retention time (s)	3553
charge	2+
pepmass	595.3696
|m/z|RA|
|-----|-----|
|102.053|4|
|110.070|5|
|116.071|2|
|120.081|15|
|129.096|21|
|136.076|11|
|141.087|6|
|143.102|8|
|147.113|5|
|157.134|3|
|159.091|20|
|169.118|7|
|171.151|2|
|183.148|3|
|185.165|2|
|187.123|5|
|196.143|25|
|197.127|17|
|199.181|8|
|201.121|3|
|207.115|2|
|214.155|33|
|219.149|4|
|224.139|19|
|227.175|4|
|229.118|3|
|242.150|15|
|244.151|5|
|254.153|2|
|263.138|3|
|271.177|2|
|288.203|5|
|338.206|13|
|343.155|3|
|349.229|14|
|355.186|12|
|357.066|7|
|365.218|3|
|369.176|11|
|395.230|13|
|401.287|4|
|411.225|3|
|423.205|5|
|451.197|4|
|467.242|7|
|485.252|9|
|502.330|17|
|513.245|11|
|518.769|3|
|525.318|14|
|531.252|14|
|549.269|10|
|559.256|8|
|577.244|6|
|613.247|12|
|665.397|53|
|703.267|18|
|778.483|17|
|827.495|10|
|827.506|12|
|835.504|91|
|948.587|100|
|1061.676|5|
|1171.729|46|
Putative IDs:
#1 QLLGLYTIIR 99%
Molecular formula: C56H96N14O14; Theoretical neutral mass: 1188.7230 Da; Cleavages seen: 8 of 9; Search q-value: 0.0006
Marked peaks: 288.20 -> y2, 401.29 -> y3, 502.33 -> y4, 665.40 -> y5, 778.48 -> y6, 835.50 -> y7, 948.59 -> y8, 1061.68 -> y9, 242.15 -> b2, 271.18 -> y2-NH3, 224.14 -> b2-H2O, 338.21 -> b3-NH3, 395.23 -> b4-NH3, 214.16 -> a2, 199.18 -> internal LL-CO, 227.18 -> internal LL, 136.08 -> imm. Y

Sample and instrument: Proteolysis was carried out with trypsin.